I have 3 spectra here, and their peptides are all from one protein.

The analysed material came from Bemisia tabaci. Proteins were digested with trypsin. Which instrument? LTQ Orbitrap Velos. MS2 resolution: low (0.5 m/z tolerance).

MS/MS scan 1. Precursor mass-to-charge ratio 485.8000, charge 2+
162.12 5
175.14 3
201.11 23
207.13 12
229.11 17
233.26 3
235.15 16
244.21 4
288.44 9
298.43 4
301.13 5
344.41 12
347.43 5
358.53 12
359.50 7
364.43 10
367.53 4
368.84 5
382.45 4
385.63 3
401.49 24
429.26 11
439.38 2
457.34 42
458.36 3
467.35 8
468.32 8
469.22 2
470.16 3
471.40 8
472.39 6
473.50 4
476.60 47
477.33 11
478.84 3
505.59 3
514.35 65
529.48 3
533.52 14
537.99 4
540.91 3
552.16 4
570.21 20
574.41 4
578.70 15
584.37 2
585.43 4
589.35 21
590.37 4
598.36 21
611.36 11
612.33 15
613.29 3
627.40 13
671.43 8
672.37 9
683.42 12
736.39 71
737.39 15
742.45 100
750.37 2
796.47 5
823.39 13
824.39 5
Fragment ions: 175.14 is y1 | 514.35 is y4 | 627.40 is y5 | 742.45 is y6 | 229.11 is b2 | 457.34 is b4 | 570.21 is b5 | 683.42 is b6 | 796.47 is b7 | 201.11 is a2 | 429.26 is a4 | 476.60 is p-H2O^2 | 458.36 is b4 M+1
Peptide call: DIDIIIIR - high, 99%

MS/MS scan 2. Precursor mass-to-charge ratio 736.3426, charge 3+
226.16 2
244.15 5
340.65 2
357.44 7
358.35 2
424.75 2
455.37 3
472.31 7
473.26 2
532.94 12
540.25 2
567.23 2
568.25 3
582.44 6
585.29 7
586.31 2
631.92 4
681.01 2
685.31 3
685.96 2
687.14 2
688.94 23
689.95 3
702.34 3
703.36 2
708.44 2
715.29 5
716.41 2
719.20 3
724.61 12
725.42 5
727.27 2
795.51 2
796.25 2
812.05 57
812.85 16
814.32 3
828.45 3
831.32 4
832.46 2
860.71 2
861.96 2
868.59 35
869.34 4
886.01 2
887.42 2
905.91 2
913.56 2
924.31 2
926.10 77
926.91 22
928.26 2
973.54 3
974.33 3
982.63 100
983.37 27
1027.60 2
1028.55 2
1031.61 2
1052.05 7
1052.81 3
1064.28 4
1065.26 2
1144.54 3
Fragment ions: 1064.28 is y9 | 532.94 is y9^2 | 582.44 is y10^2 | 688.94 is y12^2 | 812.05 is y14^2 | 868.59 is y15^2 | 926.10 is y16^2 | 982.63 is y17^2 | 244.15 is b2 | 472.31 is b4 | 585.29 is b5 | 831.32 is b7 | 226.16 is b2-H2O | 567.23 is b5-H2O | 568.25 is b5-NH3 | 473.26 is b4 M+1 | 586.31 is b5 M+1 | 832.46 is b7 M+1 | 1065.26 is y9 M+1
Peptide call: NELDLFVNVVHC[Methylthio]QSC[Methylthio]PGIK - high, 99%

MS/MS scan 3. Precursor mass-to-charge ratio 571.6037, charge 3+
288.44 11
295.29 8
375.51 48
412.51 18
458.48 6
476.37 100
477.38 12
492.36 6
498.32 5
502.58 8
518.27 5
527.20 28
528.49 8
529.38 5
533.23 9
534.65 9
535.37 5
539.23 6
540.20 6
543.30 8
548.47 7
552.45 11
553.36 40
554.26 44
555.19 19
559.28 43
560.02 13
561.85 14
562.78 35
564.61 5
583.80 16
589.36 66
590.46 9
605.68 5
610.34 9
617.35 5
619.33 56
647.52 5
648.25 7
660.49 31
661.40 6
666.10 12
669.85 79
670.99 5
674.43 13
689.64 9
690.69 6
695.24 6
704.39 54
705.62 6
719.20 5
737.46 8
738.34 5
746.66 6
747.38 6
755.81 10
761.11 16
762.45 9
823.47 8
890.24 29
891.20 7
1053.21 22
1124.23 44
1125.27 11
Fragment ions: 476.37 is y4 | 589.36 is y5 | 295.29 is y5^2 | 660.49 is y6 | 823.47 is y7 | 412.51 is y7^2 | 755.81 is y13^2 | 648.25 is b6 | 890.24 is b8 | 1053.21 is b9 | 527.20 is b9^2 | 1124.23 is b10 | 562.78 is b10^2 | 619.33 is b11^2 | 669.85 is b12^2 | 518.27 is b9-H2O^2 | 610.34 is b11-H2O^2 | 704.39 is b13-H2O^2 | 533.23 is b5 or y9^2 | 761.11 is b7 or b14-H2O^2 | 477.38 is y4 M+1 | 590.46 is y5 M+1 | 661.40 is y6 M+1 | 891.20 is b8 M+1 | 1125.27 is b10 M+1
Peptide call: SDSNEDLEYAITSIR - high, 99%

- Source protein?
  Isopropylmalate dehydrogenase-like domain-containing protein (BEMITA_LOCUS13554, A0A9P0F7K2).

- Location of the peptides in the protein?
  SDSNEDLEYAITSIR (95-109), NELDLFVNVVHCQSCPGIK (137-155), DIDIIIIR (160-167).

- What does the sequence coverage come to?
  Covered: 42 of 405 residues = 10%.